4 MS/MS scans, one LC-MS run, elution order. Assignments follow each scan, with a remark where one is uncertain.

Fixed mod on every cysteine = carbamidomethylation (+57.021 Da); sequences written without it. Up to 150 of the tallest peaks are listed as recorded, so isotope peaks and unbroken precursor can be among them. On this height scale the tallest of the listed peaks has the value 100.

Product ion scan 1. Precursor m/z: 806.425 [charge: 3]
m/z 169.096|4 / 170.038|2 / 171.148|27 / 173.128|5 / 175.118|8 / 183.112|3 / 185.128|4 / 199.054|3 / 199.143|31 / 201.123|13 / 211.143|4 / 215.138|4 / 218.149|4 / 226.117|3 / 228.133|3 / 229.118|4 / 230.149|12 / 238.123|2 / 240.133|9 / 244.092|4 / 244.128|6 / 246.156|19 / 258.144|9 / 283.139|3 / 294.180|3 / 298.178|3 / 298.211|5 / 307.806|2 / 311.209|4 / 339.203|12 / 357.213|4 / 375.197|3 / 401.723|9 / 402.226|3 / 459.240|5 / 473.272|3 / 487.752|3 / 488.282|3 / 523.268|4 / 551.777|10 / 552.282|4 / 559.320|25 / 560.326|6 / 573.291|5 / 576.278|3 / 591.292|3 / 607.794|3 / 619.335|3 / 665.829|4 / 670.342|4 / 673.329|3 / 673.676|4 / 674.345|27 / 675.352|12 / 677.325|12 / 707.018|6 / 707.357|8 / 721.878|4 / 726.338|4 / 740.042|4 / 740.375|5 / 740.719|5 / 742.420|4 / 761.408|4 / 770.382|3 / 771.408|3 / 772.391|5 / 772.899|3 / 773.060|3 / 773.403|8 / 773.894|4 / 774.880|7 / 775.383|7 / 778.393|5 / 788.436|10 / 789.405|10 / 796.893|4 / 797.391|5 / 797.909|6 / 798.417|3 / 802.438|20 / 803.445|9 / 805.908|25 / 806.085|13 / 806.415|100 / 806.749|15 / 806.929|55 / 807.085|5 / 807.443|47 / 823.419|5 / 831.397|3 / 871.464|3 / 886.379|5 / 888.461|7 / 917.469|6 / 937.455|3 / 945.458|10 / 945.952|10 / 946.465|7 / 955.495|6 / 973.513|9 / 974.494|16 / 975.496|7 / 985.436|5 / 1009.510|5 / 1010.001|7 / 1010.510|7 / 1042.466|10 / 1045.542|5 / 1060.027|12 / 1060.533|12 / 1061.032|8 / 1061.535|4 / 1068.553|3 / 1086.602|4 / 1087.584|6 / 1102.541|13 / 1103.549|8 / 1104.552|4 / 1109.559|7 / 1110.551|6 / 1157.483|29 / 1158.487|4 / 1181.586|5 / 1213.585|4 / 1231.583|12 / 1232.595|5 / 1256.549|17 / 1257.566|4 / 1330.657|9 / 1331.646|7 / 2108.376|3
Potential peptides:
1. VVVTKDETTIVEGAGDKDAIEAR isolated at M+1	confident, 99%
Chemical formula: C102H174N28O39 | Neutral mass: 2416.253 Da (M+1 peak)
Interpreted peaks: [(175.12, "y(1)+"), (246.16, "y(2)+"), (375.20, "y(3)+"), (488.28, "y(4)+"), (559.32, "y(5)+"), (674.35, "y(6)+"), (802.44, "y(7)+"), (401.72, "y(7)++"), (917.47, "y(8)+"), (459.24, "y(8)++"), (974.49, "y(9)+"), (487.75, "y(9)++"), (1045.54, "y(10)+"), (523.27, "y(10)++"), (1102.54, "y(11)+"), (551.78, "y(11)++"), (1231.58, "y(12)+"), (1330.66, "y(13)+"), (665.83, "y(13)++"), (823.42, "y(16)++"), (945.46, "y(18)++"), (1009.51, "y(19)++"), (1060.03, "y(20)++"), (707.02, "y(20)+++"), (1109.56, "y(21)++"), (740.04, "y(21)+++"), (773.06, "y(22)+++"), (199.14, "b(2)+"), (298.21, "b(3)+"), (973.51, "b(9)+"), (1086.60, "b(10)+"), (721.88, "b(14)++"), (1213.59, "y(12)-H2O+"), (607.79, "y(12)-NH3++"), (955.50, "b(9)-H2O+"), (171.15, "a(2)+"), (806.09, "precursor+++"), (173.13, "int VT-CO"), (183.11, "int VT-H2O"), (185.13, "int AI"), (201.12, "int VT"), (215.14, "int TI"), (229.12, "int VE"), (230.15, "int TK"), (244.09, "int AGD"), (244.13, "int KD"), (402.23, "y(7)++ iso1"), (552.28, "y(11)++ iso1"), (560.33, "y(5)+ iso1"), (675.35, "y(6)+ iso1"), (707.36, "y(20)+++ iso1"), (740.38, "y(21)+++ iso1"), (803.45, "y(7)+ iso1"), (806.42, "precursor+++ iso1"), (806.75, "precursor+++ iso2"), (807.09, "precursor+++ iso3"), (945.95, "y(18)++ iso1"), (975.50, "y(9)+ iso1"), (1060.53, "y(20)++ iso1"), (1061.03, "y(20)++ iso2"), (1061.54, "y(20)++ iso3"), (1103.55, "y(11)+ iso1"), (1104.55, "y(11)+ iso2"), (1232.60, "y(12)+ iso1")]

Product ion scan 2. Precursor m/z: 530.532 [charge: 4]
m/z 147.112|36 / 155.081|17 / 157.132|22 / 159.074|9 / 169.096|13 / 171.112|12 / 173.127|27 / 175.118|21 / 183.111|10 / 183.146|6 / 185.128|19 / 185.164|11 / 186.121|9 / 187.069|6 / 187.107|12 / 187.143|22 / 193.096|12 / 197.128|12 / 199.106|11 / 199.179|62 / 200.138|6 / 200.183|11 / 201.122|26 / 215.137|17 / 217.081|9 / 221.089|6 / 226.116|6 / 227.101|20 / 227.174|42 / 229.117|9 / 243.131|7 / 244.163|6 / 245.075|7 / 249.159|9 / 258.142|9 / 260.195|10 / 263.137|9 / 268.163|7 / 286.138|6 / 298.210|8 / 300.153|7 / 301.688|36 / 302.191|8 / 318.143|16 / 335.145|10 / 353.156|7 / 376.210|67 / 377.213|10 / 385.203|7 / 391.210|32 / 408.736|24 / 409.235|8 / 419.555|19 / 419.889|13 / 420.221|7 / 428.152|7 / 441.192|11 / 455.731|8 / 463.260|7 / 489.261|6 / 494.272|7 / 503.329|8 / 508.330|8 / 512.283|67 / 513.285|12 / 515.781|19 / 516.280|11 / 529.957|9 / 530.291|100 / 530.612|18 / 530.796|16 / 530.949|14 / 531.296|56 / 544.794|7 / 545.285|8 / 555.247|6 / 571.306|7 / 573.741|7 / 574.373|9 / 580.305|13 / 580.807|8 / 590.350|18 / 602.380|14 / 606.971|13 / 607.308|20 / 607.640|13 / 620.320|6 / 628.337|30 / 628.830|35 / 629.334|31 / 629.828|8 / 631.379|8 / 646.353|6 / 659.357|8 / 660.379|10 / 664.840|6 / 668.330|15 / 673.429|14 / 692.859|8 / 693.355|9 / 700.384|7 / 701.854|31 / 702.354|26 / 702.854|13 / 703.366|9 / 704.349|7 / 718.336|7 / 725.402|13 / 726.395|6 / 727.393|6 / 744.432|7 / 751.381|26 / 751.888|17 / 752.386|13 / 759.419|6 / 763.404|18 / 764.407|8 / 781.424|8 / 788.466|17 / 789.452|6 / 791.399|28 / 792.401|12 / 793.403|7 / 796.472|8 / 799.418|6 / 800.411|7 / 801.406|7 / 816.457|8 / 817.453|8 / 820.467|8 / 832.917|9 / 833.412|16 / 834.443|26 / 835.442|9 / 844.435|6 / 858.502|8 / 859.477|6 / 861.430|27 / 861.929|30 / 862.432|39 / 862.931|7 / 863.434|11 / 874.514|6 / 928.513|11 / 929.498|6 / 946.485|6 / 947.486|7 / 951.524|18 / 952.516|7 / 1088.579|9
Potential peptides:
1. LLAPGYVGQEHYDVATRVK isolated at M+3	fairly confident, 90%
2. ARTELGYAPEVDVDTGLRR isolated at M+1	doubtful, 5%
Another sequence also explains some of the peaks.
Chemical formula: C96H150N26O28 | Neutral mass: 2118.099 Da (M+3 peak)
Interpreted peaks, assuming the first: [(147.11, "y(1)+"), (503.33, "y(4)+"), (574.37, "y(5)+"), (673.43, "y(6)+"), (788.47, "y(7)+"), (951.52, "y(8)+"), (1088.58, "y(9)+"), (544.79, "y(9)++"), (701.85, "y(12)++"), (751.38, "y(13)++"), (832.92, "y(14)++"), (861.43, "y(15)++"), (606.97, "y(16)+++"), (227.17, "b(2)+"), (298.21, "b(3)+"), (664.84, "b(12)++"), (692.86, "y(12)-H2O++"), (199.18, "a(2)+"), (226.12, "int APG"), (286.14, "int DVA"), (318.14, "int PGY"), (200.18, "a(2)+ iso1"), (607.31, "y(16)+++ iso1"), (607.64, "y(16)+++ iso2"), (702.35, "y(12)++ iso1"), (702.85, "y(12)++ iso2"), (751.89, "y(13)++ iso1"), (752.39, "y(13)++ iso2"), (833.41, "y(14)++ iso1"), (861.93, "y(15)++ iso1"), (862.43, "y(15)++ iso2"), (862.93, "y(15)++ iso3")]

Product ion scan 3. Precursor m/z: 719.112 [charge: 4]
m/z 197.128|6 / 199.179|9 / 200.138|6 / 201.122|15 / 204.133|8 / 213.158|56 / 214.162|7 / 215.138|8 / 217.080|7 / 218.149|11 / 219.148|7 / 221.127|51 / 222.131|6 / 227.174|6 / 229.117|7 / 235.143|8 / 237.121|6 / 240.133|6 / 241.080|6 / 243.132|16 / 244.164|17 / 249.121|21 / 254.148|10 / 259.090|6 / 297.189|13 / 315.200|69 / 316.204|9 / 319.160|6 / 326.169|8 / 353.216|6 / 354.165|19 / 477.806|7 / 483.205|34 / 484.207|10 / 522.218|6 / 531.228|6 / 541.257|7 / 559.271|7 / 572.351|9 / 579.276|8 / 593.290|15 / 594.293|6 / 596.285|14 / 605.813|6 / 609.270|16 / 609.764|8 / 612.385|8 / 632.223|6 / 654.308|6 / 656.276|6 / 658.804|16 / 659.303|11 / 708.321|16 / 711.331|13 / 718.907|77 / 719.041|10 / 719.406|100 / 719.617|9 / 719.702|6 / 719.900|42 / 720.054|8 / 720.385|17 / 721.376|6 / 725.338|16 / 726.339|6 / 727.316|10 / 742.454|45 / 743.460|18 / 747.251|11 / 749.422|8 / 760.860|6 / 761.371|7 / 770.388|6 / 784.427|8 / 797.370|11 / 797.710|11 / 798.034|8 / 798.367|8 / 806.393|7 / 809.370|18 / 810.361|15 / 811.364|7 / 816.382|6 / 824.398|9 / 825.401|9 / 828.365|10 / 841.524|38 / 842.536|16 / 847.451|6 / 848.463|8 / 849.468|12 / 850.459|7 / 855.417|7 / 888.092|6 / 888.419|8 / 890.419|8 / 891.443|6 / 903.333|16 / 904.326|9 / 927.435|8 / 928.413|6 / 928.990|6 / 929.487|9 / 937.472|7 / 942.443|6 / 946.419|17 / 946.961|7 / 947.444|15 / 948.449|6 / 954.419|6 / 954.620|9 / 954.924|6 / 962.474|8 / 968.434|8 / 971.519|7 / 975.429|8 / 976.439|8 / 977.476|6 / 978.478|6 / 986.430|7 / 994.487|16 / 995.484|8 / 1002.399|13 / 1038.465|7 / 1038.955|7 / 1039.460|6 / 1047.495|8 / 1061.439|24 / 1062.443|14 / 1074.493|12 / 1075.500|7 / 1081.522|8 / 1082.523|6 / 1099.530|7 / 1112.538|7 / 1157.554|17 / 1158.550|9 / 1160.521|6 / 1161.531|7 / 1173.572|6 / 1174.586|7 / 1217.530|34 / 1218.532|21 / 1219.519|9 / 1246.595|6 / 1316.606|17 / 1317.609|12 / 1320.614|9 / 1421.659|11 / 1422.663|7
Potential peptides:
1. VIISAPAKNEDATFVVGVN[+0.9840]HTDYDPAK isolated at M+1	tentative, 40%
2. VIISAPAKN[+0.9840]EDATFVVGVN[+0.9840]HTDYDPAK	tentative, 40%
The extra dalton could be deamidation or an isotope peak.
Neutral mass: 2872.419 Da (M+1 peak)
Interpreted peaks, assuming the first: [(218.15, "y(2)+"), (315.20, "y(3)+"), (593.29, "y(5)+"), (708.32, "y(6)+"), (809.37, "y(7)+"), (946.42, "y(8)+"), (1061.44, "y(9)+"), (531.23, "y(9)++"), (1160.52, "y(10)+"), (1217.53, "y(11)+"), (609.27, "y(11)++"), (1316.61, "y(12)+"), (658.80, "y(12)++"), (213.16, "b(2)+"), (200.14, "y(2)-H2O+"), (201.12, "y(2)-NH3+"), (297.19, "y(3)-H2O+"), (928.41, "y(8)-H2O+"), (522.22, "y(9)-H2O++"), (1038.47, "y(19)-NH3++"), (240.13, "int APA"), (214.16, "b(2)+ iso1"), (316.20, "y(3)+ iso1"), (594.29, "y(5)+ iso1"), (659.30, "y(12)++ iso1"), (1062.44, "y(9)+ iso1"), (1161.53, "y(10)+ iso1"), (1218.53, "y(11)+ iso1"), (1317.61, "y(12)+ iso1")]

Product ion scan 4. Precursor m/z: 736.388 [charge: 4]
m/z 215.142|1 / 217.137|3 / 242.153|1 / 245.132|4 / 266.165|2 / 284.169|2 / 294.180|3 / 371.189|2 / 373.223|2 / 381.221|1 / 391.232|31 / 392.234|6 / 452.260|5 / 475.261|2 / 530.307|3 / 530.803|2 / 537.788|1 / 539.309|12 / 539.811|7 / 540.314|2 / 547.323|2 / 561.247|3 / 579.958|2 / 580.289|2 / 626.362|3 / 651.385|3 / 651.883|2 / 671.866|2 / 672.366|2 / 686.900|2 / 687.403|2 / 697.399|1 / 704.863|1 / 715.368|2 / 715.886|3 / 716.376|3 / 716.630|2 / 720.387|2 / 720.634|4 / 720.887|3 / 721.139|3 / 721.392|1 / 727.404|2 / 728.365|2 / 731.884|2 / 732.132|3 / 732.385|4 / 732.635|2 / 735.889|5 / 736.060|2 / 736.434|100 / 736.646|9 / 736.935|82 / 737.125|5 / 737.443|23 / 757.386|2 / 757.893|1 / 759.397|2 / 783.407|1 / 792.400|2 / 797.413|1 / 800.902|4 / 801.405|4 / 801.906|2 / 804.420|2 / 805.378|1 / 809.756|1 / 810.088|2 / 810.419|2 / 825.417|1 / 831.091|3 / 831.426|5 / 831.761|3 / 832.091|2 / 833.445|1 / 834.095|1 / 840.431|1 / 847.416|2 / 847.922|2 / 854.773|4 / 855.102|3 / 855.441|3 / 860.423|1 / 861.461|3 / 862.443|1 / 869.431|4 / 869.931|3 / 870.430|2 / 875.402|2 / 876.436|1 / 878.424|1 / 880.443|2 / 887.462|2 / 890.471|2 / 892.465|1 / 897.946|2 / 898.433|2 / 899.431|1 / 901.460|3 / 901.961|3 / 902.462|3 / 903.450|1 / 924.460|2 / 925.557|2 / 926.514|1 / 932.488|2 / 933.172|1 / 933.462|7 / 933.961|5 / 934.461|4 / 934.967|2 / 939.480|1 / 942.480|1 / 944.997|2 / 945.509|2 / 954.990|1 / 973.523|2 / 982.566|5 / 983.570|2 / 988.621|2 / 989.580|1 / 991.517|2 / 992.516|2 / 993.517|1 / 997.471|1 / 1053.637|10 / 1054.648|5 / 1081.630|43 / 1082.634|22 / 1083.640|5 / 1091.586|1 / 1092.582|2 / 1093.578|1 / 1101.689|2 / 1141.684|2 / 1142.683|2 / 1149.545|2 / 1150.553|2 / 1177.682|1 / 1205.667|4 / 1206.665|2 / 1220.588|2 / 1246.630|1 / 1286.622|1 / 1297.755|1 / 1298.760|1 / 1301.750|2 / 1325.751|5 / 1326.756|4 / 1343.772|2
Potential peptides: no reliable match
Neutral mass: 2941.523 Da

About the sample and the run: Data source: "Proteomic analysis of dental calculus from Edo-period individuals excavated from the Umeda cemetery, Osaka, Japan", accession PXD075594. Experimental condition: organism: Homo sapiens; material: dental calculus (archaeological). The enzyme used for digestion was trypsin. Instrument: Q Exactive Plus (fragmentation by HCD).